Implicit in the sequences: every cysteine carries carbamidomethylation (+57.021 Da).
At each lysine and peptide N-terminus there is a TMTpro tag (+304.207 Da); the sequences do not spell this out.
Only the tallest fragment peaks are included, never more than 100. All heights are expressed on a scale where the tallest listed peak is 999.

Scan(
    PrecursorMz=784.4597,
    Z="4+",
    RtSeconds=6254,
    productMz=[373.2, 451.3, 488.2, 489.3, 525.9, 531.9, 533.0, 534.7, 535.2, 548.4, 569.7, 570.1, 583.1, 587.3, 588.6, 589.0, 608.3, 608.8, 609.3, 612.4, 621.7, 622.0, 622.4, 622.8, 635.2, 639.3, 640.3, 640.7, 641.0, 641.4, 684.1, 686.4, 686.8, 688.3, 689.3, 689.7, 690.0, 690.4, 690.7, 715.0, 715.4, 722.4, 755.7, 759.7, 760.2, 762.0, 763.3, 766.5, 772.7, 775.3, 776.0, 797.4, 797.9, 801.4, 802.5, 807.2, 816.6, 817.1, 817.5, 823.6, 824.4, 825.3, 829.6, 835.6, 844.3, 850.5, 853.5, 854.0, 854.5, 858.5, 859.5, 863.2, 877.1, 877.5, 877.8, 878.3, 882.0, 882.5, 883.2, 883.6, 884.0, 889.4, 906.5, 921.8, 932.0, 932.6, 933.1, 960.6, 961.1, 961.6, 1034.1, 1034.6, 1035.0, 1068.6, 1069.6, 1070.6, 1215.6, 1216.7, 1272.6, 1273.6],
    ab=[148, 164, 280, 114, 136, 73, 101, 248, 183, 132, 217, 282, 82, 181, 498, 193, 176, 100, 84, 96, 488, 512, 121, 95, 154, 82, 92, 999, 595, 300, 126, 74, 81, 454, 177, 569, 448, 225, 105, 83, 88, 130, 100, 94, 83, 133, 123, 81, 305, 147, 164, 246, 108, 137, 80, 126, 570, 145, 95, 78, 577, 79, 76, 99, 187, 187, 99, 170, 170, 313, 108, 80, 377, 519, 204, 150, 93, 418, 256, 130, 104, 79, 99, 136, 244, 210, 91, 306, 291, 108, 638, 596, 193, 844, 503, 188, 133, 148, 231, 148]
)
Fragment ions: 373.2 y3; 488.2 y4; 489.3 y4 13C; 533.0 b4++; 587.3 y5; 686.4 y13++; 688.3 y6; 689.3 y6 13C; 715.0 y14++; 762.0 b9++; 801.4 y7; 802.5 y7 13C; 807.2 y16++; 854.0 b11++; 858.5 y8; 859.5 y8 13C; 882.5 b12++; 932.0 b13++; 960.6 b14++; 1034.1 b15++; 1068.6 y10; 1069.6 y10 13C; 1215.6 y11; 1272.6 y12; 1273.6 y12 13C
Best match: KTLIANDGTALGVGFPIGITVDPTR (99%)
PTMs: only the fixed ones
Monoisotopic mass: 3133.7996 Da
Error: +3.2 ppm
Bond coverage: 13 of 24
Residues whose order the peaks leave open: K1-I4, A5-T9, A10-L11, P16-I17, P23-R25

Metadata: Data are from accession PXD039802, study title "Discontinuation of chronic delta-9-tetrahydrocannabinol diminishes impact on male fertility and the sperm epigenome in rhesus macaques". Source organism: Macaca mulatta. Conditions of this sample: run type: fraction series; material: seminal fluid; mixed conditions: pre-THC, moderate THC, heavy THC and post-discontinuation samples plus pooled reference. Digestion of the proteins employed trypsin. The experiment used Orbitrap Fusion as its mass spectrometer. Fragment tolerance: 0.5 m/z.